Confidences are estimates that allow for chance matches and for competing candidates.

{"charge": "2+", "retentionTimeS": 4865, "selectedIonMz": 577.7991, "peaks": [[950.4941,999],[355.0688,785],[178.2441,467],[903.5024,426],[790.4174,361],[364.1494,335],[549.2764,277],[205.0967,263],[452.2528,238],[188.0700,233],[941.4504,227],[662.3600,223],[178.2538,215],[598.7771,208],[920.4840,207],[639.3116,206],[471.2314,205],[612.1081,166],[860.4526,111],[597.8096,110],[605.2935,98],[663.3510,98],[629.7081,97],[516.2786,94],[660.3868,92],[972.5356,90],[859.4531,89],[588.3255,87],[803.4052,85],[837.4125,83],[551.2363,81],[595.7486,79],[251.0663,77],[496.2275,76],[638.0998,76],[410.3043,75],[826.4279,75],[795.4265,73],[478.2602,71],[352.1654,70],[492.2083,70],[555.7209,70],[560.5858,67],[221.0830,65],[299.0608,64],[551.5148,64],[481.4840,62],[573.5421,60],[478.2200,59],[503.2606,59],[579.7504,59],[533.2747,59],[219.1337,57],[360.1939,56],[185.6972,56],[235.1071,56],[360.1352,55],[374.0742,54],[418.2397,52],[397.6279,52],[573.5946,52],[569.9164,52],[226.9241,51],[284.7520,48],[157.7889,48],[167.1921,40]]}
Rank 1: FSEKFPTLW
Confidence in the match: 0.99
PTMs: none
Elemental formula: C58H79N11O14
Error: +2.5 ppm
Share of listed intensity explained: 25%
Bond coverage: 6 of 8
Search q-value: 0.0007
Source protein: Heterogeneous nuclear ribonucleoprotein U-like protein 2 (HNRNPUL2, Q1KMD3)
Taxon: Homo sapiens
Observed mass: 1153.584 Da
Peak labels:
205.10: y1
516.28: y4
663.35: y5
920.48: y7
235.11: b2
364.15: b3
639.31: b5
837.41: b7
950.49: b8

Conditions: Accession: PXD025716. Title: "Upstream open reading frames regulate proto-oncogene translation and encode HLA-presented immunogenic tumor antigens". The sample originates from Homo sapiens. Recorded for this sample: material: CD34-enriched hematopoietic progenitor cells from mobilized blood; clinical group: benign (no hematological malignancy); extract: HLA class I peptides (W6/32 immunoaffinity); method: nano-LC-MS/MS, Orbitrap Fusion Lumos, CID, positive. These are peptides measured without any protease digest. Fragment ions were generated by CID.